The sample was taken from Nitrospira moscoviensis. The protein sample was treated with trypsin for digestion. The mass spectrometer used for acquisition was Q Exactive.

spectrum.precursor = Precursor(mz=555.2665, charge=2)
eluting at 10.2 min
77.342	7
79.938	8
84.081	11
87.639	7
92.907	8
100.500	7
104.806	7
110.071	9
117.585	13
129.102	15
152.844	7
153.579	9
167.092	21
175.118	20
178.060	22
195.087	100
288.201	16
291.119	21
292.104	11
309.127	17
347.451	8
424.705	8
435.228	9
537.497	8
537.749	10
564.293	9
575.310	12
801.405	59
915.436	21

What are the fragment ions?
175.118 y1 +R | 288.201 y2 +L | 575.310 y5 +TGE | 801.405 y7 +PE | 915.436 y8 +N | 195.087 b2 +GH | 309.127 b3 +N | 291.119 b3-H2O | 292.104 b3-NH3 | 167.092 a2 | 110.071 immonium H

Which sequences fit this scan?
{"GHNPETGELR": 0.99}

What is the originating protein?
phenylalanine--tRNA ligase (pheT, A0A0K2G731), residues 41 to 50.